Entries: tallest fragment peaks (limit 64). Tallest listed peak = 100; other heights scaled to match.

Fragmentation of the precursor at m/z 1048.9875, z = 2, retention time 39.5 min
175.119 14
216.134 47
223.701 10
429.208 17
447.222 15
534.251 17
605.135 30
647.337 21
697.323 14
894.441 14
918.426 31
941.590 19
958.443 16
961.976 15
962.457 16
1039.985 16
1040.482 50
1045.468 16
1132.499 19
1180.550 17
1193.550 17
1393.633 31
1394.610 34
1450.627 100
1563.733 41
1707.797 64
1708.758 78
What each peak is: 175.12: y1 | 697.32: y7 | 958.44: y10 | 1045.47: y11 | 1132.50: y12 | 1393.63: y15 | 1450.63: y16 | 1563.73: y17 | 1707.80: y19 | 447.22: b5 | 534.25: b6 | 647.34: b7 | 918.43: b21(2+) | 429.21: b5-H2O | 1039.99: p-H2O(2+) | 1040.48: p-NH3(2+) | 216.13: internal SK
Possible sequences: {"SSSKGSLGGGFSSGGFSGGSFSR": 0.99}
Modifications: none; Precursor error: +2.2 ppm; Intensity explained: 68%; Cleavages seen: 11 of 22; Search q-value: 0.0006; Protein: Keratin, type I cytoskeletal 10 (KRT10, P13645); Organism: Homo sapiens; Peptide ends: one end was not made by the enzyme; Order not shown by the fragments: S1-K4, G9-F11, G14-F16, S17-F21

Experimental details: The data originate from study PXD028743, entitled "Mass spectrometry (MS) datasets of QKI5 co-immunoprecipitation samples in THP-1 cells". The sample was sourced from Homo sapiens. Recorded for this sample: strain: THP-1; material: nuclear lysate; treatment: anti-QKI5 immunoprecipitation. Enzyme: trypsin. Fragmentation by HCD; spectra measured on Q Exactive.